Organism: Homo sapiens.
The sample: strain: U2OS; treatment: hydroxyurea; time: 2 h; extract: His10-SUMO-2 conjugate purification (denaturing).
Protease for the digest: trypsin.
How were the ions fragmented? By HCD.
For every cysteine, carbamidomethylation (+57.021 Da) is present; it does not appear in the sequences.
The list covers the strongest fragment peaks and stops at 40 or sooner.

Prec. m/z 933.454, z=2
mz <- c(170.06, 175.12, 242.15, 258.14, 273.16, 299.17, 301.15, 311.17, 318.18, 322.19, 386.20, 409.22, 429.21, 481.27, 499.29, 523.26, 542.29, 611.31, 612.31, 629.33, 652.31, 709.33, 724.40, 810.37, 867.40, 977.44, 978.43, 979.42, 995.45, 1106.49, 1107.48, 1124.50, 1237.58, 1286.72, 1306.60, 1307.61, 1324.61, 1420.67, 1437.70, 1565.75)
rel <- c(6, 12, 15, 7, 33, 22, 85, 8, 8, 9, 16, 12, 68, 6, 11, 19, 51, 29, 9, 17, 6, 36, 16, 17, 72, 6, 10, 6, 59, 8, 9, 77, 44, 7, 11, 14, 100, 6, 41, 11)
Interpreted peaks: {"175.12": "y1 +R", "322.19": "y2 +F", "409.22": "y3 +S", "523.26": "y4 +N", "652.31": "y5 +E", "709.33": "y6 +G", "810.37": "y7 +T", "867.40": "y8 +G", "995.45": "y9 +Q", "1124.50": "y10 +E", "1237.58": "y11 +L", "1324.61": "y12 +S", "1437.70": "y13 +L", "1565.75": "y14 +Q", "301.15": "b3 +[+43.0058]-SGL", "429.21": "b4 +Q", "542.29": "b5 +L", "629.33": "b6 +S", "977.44": "y9-H2O", "978.43": "y9-NH3", "1106.49": "y10-H2O", "1107.48": "y10-NH3", "1306.60": "y12-H2O", "1420.67": "y13-NH3", "170.06": "b2-H2O", "611.31": "b6-H2O", "724.40": "b7-H2O", "273.16": "a3", "242.15": "LQ internal", "299.17": "GLQ internal", "1307.61": "y12-H2O+i"}
Best hit: [+43.0058]-SGLQLSLEQGTGENSFR (0.99)
Bond coverage: 14 of 16
Residues whose order the peaks leave open: S1-L3